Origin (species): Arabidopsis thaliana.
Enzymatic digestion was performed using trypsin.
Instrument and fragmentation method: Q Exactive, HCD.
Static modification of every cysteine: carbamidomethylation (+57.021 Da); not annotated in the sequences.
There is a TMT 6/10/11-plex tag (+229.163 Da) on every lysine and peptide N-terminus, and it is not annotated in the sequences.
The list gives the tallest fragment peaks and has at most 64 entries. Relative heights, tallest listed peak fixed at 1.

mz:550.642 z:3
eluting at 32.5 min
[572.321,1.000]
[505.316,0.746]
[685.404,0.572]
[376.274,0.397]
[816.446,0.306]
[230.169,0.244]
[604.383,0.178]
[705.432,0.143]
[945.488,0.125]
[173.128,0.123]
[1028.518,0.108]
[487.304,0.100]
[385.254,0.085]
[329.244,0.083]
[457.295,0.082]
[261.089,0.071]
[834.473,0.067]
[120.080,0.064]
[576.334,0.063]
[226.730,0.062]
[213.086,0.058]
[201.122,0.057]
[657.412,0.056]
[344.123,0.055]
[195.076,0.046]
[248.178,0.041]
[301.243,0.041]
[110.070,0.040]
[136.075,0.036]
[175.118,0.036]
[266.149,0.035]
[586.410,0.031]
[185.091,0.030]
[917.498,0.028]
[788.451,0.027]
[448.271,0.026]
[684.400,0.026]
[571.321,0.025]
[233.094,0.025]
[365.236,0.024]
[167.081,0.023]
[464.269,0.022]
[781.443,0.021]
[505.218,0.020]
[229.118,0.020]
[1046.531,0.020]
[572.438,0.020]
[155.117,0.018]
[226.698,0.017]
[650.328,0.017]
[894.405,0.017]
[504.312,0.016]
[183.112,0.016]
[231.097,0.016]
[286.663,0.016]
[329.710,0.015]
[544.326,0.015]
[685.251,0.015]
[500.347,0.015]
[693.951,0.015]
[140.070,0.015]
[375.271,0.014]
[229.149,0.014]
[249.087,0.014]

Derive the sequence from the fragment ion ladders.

Neutral precursor mass: 1648.904 Da, from m/z 550.642 at charge 3+.

We read the y series from the C-terminus, starting from water plus a proton (19.018):
y1 376.274: +357.256 = K(+229.16)
y2 505.316: +129.042 = E
y3 604.383: +99.067 = V
y4 705.432: +101.049 = T
y5 834.473: +129.041 = E
Between the last y ion and the whole peptide (MH+): 815.44 = an unresolved gap

Take a proton (1.007) as the start and read the b series from the N-terminus:
b2 457.295: +456.288 = a gap, perhaps A + R, or L/I + N, or Q + V, after taking off the terminal +229.16
b3 572.321: +115.026 = D
b4 685.404: +113.083 = L/I
b5 816.446: +131.042 = M
b6 945.488: +129.042 = E
b7 1046.531: +101.043 = T
Step from the last b ion to MH+ less water: 585.37 = an unresolved gap

Putting the steps together: [456.288]DLMETVEK. This is not a full sequence. Read L as L or I.

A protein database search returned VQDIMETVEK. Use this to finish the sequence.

- [+229.1629]-VQ: calculated 456.290, observed 456.288
The peptide's calculated mass is 1648.911 Da.

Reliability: 99%
Identified fragments: 376.274 (y1 +K) | 505.316 (y2 +E) | 604.383 (y3 +V) | 705.432 (y4 +T) | 834.473 (y5 +E) | 457.295 (b2 +VQ) | 572.321 (b3 +D) | 685.404 (b4 +I) | 816.446 (b5 +M) | 945.488 (b6 +E) | 1046.531 (b7 +T) | 487.304 (y2-18) | 1028.518 (b7-18) | 301.243 (a1) | 544.326 (a3) | 657.412 (a4) | 788.451 (a5) | 917.498 (a6) | 173.128 (int(TV-28)) | 183.112 (int(TV-18)) | 201.122 (int(TV)) | 213.086 (int(ET-18)) | 229.118 (int(DI)) | 231.097 (int(ET)) | 233.094 (int(ME-28)) | 261.089 (int(ME)) | 230.169 (whole tag)